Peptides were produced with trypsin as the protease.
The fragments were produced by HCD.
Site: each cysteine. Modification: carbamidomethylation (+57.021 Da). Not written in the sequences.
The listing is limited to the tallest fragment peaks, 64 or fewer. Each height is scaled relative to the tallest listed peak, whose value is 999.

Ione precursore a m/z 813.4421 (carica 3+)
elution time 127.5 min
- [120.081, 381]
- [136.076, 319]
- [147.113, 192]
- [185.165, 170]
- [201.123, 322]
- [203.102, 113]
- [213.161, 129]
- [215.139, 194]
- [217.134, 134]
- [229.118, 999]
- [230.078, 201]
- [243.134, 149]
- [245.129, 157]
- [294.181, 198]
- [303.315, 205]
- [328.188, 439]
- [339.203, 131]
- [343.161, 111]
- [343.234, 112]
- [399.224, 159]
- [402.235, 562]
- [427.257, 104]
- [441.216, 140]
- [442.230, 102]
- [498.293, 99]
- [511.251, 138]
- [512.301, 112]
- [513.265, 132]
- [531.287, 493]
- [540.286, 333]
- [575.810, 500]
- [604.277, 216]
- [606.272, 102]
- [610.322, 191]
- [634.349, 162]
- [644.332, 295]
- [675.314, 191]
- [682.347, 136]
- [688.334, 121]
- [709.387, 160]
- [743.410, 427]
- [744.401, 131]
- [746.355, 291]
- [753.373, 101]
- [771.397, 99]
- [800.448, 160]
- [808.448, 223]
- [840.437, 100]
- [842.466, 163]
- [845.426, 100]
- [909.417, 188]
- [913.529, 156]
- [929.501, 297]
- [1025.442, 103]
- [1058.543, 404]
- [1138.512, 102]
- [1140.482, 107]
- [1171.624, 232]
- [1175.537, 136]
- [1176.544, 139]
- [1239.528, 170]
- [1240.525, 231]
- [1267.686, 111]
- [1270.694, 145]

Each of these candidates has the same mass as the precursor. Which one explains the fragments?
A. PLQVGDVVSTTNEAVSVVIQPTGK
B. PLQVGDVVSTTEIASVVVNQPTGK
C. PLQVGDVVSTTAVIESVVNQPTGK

Answer: C

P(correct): 0.99
Ions assigned:
y4: 402.235
y7: 743.410
y10: 1058.543
y9: 929.501
y6: 644.332
y11: 1171.624
b8: 808.448
y1: 147.113
b6: 610.322
y8: 842.466
b7: 709.387
y12: 1270.694
y5-NH3: 513.265
b3: 339.203
b13: 1267.686